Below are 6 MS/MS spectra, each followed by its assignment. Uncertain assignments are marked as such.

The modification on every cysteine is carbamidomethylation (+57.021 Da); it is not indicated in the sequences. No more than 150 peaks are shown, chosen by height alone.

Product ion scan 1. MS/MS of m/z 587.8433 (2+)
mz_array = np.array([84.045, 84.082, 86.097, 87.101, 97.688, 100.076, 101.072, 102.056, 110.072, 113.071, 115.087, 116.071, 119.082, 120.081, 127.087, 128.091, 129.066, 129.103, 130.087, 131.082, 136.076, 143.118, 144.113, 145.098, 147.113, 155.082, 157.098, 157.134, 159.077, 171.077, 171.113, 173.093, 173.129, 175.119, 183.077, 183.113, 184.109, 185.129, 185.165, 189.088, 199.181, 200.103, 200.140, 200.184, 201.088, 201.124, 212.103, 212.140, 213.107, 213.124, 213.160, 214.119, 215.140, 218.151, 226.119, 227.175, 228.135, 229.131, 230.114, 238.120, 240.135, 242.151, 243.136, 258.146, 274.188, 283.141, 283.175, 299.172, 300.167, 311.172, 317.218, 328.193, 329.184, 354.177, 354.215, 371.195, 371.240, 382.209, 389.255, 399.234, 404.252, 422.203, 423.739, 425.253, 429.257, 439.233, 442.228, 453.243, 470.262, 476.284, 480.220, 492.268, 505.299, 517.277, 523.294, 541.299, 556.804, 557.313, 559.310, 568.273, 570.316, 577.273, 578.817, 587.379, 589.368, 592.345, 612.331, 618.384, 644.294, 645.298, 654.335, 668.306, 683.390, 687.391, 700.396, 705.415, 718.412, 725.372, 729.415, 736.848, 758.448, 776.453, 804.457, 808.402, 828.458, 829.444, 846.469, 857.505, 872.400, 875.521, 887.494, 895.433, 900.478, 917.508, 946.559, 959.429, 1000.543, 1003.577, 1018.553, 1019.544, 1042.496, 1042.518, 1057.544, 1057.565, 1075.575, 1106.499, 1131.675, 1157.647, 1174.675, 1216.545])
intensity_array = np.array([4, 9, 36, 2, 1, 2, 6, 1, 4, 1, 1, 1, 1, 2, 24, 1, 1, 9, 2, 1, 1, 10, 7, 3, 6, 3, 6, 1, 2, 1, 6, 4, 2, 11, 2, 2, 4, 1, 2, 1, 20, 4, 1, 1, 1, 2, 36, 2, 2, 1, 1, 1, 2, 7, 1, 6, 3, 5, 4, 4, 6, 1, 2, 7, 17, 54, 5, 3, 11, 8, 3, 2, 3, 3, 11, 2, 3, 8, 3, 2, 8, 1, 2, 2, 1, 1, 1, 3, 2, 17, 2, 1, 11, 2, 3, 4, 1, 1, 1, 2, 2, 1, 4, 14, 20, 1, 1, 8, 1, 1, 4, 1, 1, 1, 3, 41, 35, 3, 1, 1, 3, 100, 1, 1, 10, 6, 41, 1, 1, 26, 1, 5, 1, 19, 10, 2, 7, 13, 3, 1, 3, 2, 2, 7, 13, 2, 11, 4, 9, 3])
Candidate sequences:
- K[Carbamyl]GAVASLTSVAK (strong)
Elemental formula: C50H91N15O17; Intensity explained: 51%; Neutral mass: 1173.672 Da
Ion assignments:
| m/z | ion |
|---|---|
| 776.453 | y8 |
| 283.141 | b3-NH3 |
| 705.415 | y7 |
| 86.097 | imm L/I |
| 212.103 | b2-NH3 |
| 875.521 | y9 |
| 1003.577 | y11 |
| 300.167 | b3 |
| 505.299 | y5 |
| 143.118 | AV-CO internal |
| 946.559 | y10 |
| 1174.675 | precursor |
| 129.103 | y1-H2O |
| 84.082 | imm K-NH3 |
| 618.384 | y6 |
| 382.209 | b4-NH3 |
| 404.252 | y4 |
| 218.151 | y2 |
| 258.146 | VAS internal |
| 144.113 | a1 |
| 171.113 | AV internal |
| 101.072 | GA-CO internal |
| 147.113 | y1 |
| 240.135 | VAS-H2O internal |
| 229.131 | b2 |
| 371.240 | a4 |
| 228.135 | GAV internal |
| 758.448 | y8-H2O |
| 453.243 | b5-NH3 |
| 299.172 | GAVA internal |
| 317.218 | y3 |
| 329.184 | AVAS internal |
| 213.107 | b2-NH3 isotope |
| 201.124 | y2-NH3 |
| 130.087 | y1-NH3 |
| 215.140 | LT internal |
| 399.234 | b4 |
| 159.077 | AS internal |
| 87.101 | imm L/I isotope |
| 189.088 | TS internal |
| 200.140 | y2-H2O |
| 131.082 | AS-CO internal |
| 429.257 | y9-H2O(2+) |
| 171.077 | TS-H2O internal |
| 242.151 | AVA internal |
| 857.505 | y9-H2O |
| 129.066 | GA internal |

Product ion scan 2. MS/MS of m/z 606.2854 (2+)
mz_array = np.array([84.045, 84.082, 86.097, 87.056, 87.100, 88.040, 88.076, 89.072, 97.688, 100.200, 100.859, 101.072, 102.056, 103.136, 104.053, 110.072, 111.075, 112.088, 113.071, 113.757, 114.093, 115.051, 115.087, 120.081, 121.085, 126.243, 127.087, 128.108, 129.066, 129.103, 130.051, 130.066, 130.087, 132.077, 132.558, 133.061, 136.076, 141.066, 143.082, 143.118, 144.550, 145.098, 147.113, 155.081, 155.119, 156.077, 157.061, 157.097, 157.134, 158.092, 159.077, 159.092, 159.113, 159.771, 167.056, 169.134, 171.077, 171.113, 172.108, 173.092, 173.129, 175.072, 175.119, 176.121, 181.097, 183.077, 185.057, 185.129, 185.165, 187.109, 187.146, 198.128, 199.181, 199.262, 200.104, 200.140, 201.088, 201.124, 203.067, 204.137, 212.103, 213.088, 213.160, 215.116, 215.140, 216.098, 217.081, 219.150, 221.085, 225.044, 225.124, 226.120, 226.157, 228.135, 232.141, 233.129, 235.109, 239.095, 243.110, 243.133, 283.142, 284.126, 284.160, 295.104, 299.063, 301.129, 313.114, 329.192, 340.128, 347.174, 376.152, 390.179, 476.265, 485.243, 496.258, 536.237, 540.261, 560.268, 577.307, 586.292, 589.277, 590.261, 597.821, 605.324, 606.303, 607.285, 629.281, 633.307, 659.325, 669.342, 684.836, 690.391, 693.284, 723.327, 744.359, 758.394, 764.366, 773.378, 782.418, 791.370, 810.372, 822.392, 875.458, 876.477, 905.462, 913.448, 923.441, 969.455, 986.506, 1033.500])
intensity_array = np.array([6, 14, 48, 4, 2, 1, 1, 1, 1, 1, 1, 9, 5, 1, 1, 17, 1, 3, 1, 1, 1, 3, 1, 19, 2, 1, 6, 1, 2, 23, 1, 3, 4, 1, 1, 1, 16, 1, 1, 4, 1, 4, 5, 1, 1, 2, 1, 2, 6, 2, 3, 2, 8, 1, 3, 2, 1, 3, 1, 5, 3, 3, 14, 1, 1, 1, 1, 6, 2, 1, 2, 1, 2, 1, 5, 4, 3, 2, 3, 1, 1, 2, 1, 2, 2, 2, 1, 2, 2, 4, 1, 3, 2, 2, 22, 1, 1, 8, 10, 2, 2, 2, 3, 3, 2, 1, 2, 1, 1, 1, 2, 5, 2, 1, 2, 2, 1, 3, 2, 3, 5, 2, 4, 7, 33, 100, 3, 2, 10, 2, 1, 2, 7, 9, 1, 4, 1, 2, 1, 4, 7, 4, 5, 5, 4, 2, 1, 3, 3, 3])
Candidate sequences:
- [Carbamyl]-AQFVYTM[Oxidation]HR (weak)
Neutral mass: 1210.556 Da
Ion assignments:
| m/z | ion |
|---|---|
| 120.081 | imm F |
| 110.072 | imm H |
| 136.076 | imm Y |
| 175.119 | y1 |
| 243.110 | b2 |
| 659.325 | y5-CH4SO |
| 723.327 | y5 |
| 101.072 | imm Q |
| 84.045 | imm Q-NH3 |
| 390.179 | b3 |
| 822.392 | y6 |
| 87.056 | a1 |
| 905.462 | y7-CH4SO |
| 758.394 | y6-CH4SO |
| 115.051 | b1 |
| 560.268 | y4 |
| 112.088 | imm R-NH3 |
| 215.116 | a2 |
| 158.092 | y1-NH3 |
| 121.085 | imm F isotope |
| 540.261 | y8-H2O(2+) |
| 176.121 | y1 isotope |
| 104.053 | imm M |
| 111.075 | imm H isotope |

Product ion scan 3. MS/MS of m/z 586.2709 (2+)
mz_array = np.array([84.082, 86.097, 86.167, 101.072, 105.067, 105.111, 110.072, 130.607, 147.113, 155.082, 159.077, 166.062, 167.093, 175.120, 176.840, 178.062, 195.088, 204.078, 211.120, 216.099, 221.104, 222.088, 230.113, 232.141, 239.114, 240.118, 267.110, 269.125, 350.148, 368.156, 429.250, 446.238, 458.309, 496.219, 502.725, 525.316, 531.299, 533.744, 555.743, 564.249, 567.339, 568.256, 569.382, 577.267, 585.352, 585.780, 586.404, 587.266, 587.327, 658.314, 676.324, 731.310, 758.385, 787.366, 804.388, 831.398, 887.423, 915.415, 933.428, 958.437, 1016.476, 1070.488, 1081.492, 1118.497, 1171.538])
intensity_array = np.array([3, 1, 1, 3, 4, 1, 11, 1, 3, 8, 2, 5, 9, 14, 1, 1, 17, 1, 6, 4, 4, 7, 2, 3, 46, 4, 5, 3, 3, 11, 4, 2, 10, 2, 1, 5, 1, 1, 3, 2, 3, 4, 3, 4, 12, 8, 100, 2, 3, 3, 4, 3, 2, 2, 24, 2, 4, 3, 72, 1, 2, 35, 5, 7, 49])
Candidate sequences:
- THEQT[Formyl]TAAER (weak)
- THEQTT[Formyl]AAER (weak)
These differ only in where the modification sits.
Neutral mass: 1170.527 Da
Ion assignments under the best match:
| m/z | ion |
|---|---|
| 933.428 | y8 |
| 1171.538 | precursor |
| 239.114 | b2 |
| 1070.488 | y9 |
| 804.388 | y7 |
| 175.120 | y1 |
| 368.156 | b3 |
| 110.072 | imm H |
| 211.120 | a2 |
| 267.110 | HE internal |
| 221.104 | b2-H2O |
| 577.267 | precursor-H2O(2+) |
| 240.118 | b2 isotope |
| 676.324 | y6 |
| 915.415 | y8-H2O |
| 350.148 | b3-H2O |
| 658.314 | y6-H2O |
| 101.072 | imm Q |
| 496.219 | b4 |
| 446.238 | y4 |
| 787.366 | y7-NH3 |

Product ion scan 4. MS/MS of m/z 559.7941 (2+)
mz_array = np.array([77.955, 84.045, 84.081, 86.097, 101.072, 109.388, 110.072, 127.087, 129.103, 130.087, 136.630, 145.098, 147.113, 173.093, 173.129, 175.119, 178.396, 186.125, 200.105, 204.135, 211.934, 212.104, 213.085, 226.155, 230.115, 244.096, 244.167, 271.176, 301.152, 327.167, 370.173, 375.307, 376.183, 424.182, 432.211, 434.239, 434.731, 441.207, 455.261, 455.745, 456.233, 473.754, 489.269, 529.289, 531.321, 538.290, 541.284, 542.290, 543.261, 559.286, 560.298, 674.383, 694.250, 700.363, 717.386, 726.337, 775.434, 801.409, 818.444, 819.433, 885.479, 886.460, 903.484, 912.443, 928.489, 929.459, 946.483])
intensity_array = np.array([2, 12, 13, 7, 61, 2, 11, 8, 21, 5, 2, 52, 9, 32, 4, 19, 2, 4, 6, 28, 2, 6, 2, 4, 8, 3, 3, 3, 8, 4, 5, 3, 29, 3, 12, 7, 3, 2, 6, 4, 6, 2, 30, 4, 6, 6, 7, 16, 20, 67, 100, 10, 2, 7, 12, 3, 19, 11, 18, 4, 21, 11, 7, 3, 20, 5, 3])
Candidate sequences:
- TAQTGK[Carbamyl]IGDGK (strong)
Elemental formula: C45H79N15O18; Intensity explained: 48%; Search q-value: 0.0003; Neutral mass: 1117.574 Da
Ion assignments:
| m/z | ion |
|---|---|
| 101.072 | imm Q |
| 145.098 | a2 |
| 173.093 | b2 |
| 489.269 | y5 |
| 376.183 | y4 |
| 204.135 | y2 |
| 129.103 | y1-H2O |
| 928.489 | y9-H2O |
| 818.444 | y8 |
| 84.081 | imm K-NH3 |
| 717.386 | y7 |
| 84.045 | imm Q-NH3 |
| 801.409 | y8-NH3 |
| 147.113 | y1 |
| 230.115 | QT internal |
| 301.152 | b3 |
| 86.097 | imm L/I |
| 700.363 | y7-NH3 |
| 212.104 | QT-H2O internal |
| 200.105 | AQ internal |
| 130.087 | y1-NH3 |
| 186.125 | y2-H2O |
| 473.754 | y9(2+) |
| 441.207 | b5-H2O |

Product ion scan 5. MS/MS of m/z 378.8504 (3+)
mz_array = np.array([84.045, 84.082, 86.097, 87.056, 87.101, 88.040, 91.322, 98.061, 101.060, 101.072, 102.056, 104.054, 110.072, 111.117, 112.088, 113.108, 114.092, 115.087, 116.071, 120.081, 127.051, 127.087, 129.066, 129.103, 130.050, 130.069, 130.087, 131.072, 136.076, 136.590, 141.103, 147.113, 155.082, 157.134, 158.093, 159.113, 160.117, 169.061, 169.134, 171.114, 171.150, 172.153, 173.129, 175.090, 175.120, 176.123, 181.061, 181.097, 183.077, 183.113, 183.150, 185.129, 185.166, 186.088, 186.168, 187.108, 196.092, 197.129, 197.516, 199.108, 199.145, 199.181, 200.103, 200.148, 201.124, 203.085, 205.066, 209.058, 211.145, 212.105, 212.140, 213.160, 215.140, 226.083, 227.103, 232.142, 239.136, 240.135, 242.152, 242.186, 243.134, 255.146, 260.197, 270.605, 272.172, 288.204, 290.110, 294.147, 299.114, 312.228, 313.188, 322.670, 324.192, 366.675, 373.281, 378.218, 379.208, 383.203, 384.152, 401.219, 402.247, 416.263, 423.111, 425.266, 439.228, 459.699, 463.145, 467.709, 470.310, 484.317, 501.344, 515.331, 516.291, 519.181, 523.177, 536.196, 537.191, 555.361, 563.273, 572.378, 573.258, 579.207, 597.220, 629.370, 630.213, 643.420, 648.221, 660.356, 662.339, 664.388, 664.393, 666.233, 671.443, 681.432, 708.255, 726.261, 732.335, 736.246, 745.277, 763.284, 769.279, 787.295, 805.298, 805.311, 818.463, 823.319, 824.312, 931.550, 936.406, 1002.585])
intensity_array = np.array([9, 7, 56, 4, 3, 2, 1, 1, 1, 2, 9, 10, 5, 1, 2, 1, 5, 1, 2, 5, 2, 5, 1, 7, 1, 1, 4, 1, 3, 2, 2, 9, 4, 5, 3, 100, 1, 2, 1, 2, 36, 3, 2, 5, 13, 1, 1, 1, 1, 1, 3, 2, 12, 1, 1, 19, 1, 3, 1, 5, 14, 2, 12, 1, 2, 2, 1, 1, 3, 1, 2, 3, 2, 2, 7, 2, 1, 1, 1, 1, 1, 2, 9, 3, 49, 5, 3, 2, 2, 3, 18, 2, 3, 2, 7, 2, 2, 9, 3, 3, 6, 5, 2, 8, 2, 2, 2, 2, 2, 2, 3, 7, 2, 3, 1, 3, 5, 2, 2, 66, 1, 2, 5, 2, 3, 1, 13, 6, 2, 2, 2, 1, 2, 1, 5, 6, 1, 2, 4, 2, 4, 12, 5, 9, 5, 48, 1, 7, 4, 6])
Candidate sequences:
- VVLPEGDEPR with an aluminium ion in place of three protons (+23.958 Da); the site is not settled (strong)
Neutral mass: 1133.529 Da
Ion assignments:
| m/z | ion |
|---|---|
| 86.097 | imm L/I |
| 272.172 | y2 |
| 823.319 | y7 |
| 171.150 | a2 |
| 199.145 | b2 |
| 175.120 | y1 |
| 383.203 | y3-H2O |
| 102.056 | imm E |
| 805.311 | y7-H2O |
| 84.045 | imm E-H2O |
| 726.261 | y6 |
| 597.220 | y5 |
| 708.255 | y6-H2O |
| 936.406 | y8 |
| 270.605 | y4(2+) |
| 290.110 | y5-H2O(2+) |
| 312.228 | b3 |
| 401.219 | y3 |
| 172.153 | a2 isotope |
| 158.093 | y1-NH3 |
| 87.101 | imm L/I isotope |
| 299.114 | y5(2+) |
| 255.146 | y2-NH3 |
| 423.111 | PEGD[Cation:Al] internal |
| 112.088 | imm R-NH3 |
| 459.699 | y8-H2O(2+) |
| 136.590 | y2(2+) |
| 579.207 | y5-H2O |
| 176.123 | y1 isotope |
| 523.177 | y4-NH3 |
| 200.148 | b2 isotope |

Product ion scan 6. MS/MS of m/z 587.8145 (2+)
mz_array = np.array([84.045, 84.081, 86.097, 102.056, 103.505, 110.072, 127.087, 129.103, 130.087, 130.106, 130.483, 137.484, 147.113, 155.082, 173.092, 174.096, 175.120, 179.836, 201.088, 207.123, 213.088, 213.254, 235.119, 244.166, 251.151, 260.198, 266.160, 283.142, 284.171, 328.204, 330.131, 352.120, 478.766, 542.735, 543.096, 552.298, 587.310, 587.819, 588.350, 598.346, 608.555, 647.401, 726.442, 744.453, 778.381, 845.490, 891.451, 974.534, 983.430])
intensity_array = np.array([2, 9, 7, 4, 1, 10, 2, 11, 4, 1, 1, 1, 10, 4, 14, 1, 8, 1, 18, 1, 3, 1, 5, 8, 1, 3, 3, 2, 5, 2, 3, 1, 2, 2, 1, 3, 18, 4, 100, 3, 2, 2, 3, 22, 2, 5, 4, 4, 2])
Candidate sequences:
- AEETPHLIHK (very strong)
Elemental formula: C52H83N15O16; Intensity explained: 49%; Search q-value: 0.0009; Neutral mass: 1173.614 Da
Ion assignments:
| m/z | ion |
|---|---|
| 744.453 | y6 |
| 201.088 | b2 |
| 173.092 | a2 |
| 129.103 | y1-H2O |
| 110.072 | imm H |
| 147.113 | y1 |
| 84.081 | imm K-NH3 |
| 86.097 | imm L/I |
| 845.490 | y7 |
| 284.171 | y2 |
| 235.119 | PH internal |
| 130.087 | y1-NH3 |
| 102.056 | imm E |
| 587.819 | precursor(2+) |
| 891.451 | b8 |
| 974.534 | y8 |
| 266.160 | y2-H2O |
| 598.346 | PHLIH internal |
| 330.131 | b3 |
| 552.298 | y9(2+) |
| 84.045 | imm E-H2O |
| 647.401 | y5 |
| 778.381 | b7 |
| 478.766 | y8-H2O(2+) |
| 251.151 | HL internal |
| 174.096 | a2 isotope |
| 207.123 | PH-CO internal |
| 130.106 | y1-H2O isotope |

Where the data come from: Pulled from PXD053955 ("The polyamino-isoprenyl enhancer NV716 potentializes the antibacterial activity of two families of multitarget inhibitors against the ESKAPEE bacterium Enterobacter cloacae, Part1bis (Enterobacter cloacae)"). Taxonomy: Enterobacter cloacae. The protein sample was treated with trypsin for digestion. Which instrument? Q Exactive Plus. Note that fragments of known charge are reported as if singly charged.